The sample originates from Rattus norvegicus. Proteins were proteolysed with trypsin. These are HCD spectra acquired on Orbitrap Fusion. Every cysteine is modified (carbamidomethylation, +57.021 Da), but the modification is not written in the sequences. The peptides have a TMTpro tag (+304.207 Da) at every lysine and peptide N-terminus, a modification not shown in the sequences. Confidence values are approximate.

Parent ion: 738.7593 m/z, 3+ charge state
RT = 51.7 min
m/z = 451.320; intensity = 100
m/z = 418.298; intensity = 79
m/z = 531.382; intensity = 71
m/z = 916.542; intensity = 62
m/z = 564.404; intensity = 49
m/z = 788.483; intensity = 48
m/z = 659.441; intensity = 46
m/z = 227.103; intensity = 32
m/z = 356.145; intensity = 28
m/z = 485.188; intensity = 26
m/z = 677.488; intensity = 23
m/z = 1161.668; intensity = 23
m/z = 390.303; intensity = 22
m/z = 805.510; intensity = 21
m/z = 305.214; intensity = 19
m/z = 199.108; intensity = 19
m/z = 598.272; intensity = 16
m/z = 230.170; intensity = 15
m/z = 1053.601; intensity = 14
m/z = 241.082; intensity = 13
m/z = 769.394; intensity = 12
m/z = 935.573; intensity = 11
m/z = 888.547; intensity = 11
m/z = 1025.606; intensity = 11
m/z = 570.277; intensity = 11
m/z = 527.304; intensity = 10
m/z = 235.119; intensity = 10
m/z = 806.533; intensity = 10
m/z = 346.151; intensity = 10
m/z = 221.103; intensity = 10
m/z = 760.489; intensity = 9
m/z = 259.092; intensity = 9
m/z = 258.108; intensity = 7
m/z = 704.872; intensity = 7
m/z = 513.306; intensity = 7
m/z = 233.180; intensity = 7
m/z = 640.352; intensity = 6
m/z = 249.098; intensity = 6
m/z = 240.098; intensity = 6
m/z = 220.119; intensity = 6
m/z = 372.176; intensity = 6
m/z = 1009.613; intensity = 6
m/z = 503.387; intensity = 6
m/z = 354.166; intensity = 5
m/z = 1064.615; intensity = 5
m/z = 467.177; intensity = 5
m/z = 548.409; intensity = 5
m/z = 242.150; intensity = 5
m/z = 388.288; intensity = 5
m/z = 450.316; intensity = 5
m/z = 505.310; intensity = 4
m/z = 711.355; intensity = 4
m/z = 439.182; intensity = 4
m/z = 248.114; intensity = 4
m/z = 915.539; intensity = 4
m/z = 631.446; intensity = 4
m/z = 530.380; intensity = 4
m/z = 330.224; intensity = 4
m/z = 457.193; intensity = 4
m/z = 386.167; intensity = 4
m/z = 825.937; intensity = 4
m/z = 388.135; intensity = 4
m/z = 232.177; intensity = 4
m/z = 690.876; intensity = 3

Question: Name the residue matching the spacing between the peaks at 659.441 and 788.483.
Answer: The residue matching the gap of 129.042 is glutamate (E), residue mass 129.043.

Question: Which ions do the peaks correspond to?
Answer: int(PE-CO) = 199.108; int(PE) = 227.103; int(HP) = 235.119; int(QE-H2O) = 240.098; int(EE-H2O) = 241.082; int(IQ) = 242.150; int(QE) = 258.108; int(EE) = 259.092; cleaved tag = 305.214; int(EEL-H2O) = 354.166; int(PEE) = 356.145; int(EEL) = 372.176; int(QEQ) = 386.167; int(EEE) = 388.135; a1+ = 390.303; b1+ = 418.298; y1+ = 451.320; int(PEEE) = 485.188; a2+ = 503.387; b6++ = 527.304; b2+ = 531.382; y2+ = 564.404; int(PEEEL) = 598.272; a3+ = 631.446; b8++ = 640.352; b3+ = 659.441; y3+ = 677.488; b9++ = 704.872; int(PEEELI) = 711.355; a4+ = 760.489; b10++ = 769.394; b4+ = 788.483; y4+ = 806.533; b11++ = 825.937; a5+ = 888.547; b5+ = 916.542; y5+ = 935.573; a6+ = 1025.606; b6+ = 1053.601; y6+ = 1064.615; y7+ = 1161.668

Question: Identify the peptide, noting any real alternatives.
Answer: LIQEQHPEEELIK [99%]

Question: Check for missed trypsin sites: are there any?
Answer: It has none.